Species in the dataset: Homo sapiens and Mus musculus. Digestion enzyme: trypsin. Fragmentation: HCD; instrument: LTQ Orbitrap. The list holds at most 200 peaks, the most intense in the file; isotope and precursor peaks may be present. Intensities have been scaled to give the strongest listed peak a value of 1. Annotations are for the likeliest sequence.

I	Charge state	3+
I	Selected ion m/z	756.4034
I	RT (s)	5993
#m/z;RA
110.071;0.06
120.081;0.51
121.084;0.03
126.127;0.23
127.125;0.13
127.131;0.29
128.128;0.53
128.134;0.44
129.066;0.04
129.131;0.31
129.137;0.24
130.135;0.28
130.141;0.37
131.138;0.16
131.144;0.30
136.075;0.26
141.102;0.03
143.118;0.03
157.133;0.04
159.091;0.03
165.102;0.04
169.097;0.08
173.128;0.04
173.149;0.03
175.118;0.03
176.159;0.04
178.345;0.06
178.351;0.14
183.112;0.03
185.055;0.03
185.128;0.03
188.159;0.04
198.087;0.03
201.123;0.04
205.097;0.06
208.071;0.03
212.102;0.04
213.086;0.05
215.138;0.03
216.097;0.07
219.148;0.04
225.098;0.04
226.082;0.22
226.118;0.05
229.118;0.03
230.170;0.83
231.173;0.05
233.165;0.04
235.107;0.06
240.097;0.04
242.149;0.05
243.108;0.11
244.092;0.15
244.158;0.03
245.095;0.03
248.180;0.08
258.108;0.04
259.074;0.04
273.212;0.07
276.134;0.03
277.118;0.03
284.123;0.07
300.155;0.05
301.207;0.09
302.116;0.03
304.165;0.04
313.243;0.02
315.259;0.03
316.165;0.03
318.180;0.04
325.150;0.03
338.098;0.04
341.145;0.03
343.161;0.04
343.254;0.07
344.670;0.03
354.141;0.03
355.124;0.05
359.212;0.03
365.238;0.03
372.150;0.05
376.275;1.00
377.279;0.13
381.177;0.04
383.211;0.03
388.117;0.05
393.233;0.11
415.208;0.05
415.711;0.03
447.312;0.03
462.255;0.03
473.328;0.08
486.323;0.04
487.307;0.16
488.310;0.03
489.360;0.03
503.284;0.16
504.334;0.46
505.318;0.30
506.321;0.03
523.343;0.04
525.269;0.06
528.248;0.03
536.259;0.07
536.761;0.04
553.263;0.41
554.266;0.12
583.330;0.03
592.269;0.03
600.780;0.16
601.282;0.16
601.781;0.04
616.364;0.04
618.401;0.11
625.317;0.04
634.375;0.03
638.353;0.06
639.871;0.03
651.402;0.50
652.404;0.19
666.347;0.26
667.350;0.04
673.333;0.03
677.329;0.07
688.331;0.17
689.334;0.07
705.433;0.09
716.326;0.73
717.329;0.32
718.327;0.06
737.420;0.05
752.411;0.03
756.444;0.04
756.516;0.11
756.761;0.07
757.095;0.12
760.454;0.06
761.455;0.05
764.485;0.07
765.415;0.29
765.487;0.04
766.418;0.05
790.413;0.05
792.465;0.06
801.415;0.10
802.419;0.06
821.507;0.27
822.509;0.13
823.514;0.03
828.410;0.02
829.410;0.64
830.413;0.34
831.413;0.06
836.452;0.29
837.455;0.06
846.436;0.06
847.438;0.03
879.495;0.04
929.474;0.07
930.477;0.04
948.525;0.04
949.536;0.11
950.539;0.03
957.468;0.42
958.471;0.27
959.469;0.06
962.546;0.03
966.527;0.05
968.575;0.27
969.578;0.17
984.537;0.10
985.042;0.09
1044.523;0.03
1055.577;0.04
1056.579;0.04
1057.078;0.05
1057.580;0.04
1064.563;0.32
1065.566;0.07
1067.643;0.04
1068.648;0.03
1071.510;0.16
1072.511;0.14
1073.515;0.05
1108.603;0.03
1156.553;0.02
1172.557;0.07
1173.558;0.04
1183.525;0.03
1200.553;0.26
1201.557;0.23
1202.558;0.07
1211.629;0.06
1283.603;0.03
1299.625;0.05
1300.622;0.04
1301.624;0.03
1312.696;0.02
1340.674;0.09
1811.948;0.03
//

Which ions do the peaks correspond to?
120.081 -> imm F; 121.084 -> imm F isotope; 126.127 -> tag reporter; 127.125 -> tag reporter; 127.131 -> tag reporter; 128.128 -> tag reporter; 128.134 -> tag reporter; 129.131 -> tag reporter; 129.137 -> tag reporter; 130.135 -> tag reporter; 130.141 -> tag reporter; 131.138 -> tag reporter; 131.144 -> tag reporter; 136.075 -> imm Y; 201.123 -> internal EV-CO; 205.097 -> internal FG; 216.097 -> internal NE-CO; 226.082 -> internal NE-H2O; 229.118 -> internal EV; 230.170 -> cleaved tag; 231.173 -> cleaved tag isotope; 242.149 -> internal LQ; 243.108 -> internal QN; 244.092 -> internal NE; 244.158 -> y2-NH3++; 245.095 -> internal NE isotope; 276.134 -> internal FQ; 304.165 -> internal VFG; 318.180 -> internal FGL; 325.150 -> internal NEV-H2O; 343.161 -> internal NEV; 354.141 -> internal QNE-H2O; 365.238 -> a1; 372.150 -> internal QNE; 376.275 -> y1; 377.279 -> y1 isotope; 393.233 -> b1; 486.323 -> y2-H2O; 487.307 -> y2-NH3; 488.310 -> y2-NH3 isotope; 504.334 -> y2; 525.269 -> a2; 553.263 -> b2; 554.266 -> b2 isotope; 634.375 -> y3-NH3; 651.402 -> y3; 652.404 -> y3 isotope; 688.331 -> a3; 689.334 -> a3 isotope; 716.326 -> b3; 717.329 -> b3 isotope; 718.327 -> b3 2nd isotope; 764.485 -> y4; 765.487 -> y4 isotope; 801.415 -> a4; 802.419 -> a4 isotope; 821.507 -> y5; 822.509 -> y5 isotope; 823.514 -> y5 2nd isotope; 829.410 -> b4; 830.413 -> b4 isotope; 831.413 -> b4 2nd isotope; 929.474 -> y13-NH3++; 957.468 -> b5; 958.471 -> b5 isotope; 959.469 -> b5 2nd isotope; 968.575 -> y6; 969.578 -> y6 isotope; 1067.643 -> y7; 1068.648 -> y7 isotope; 1071.510 -> b6; 1072.511 -> b6 isotope; 1073.515 -> b6 2nd isotope; 1172.557 -> a7; 1173.558 -> a7 isotope; 1183.525 -> b7-NH3; 1200.553 -> b7; 1201.557 -> b7 isotope; 1202.558 -> b7 2nd isotope; 1299.625 -> b8; 1300.622 -> b8 isotope; 1301.624 -> b8 2nd isotope

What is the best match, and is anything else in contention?
[+229.1629]-YC[+57.0215]YLQNEVFGLFQK[+229.1629]
Assignment confidence: 0.99

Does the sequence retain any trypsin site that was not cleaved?
There are none.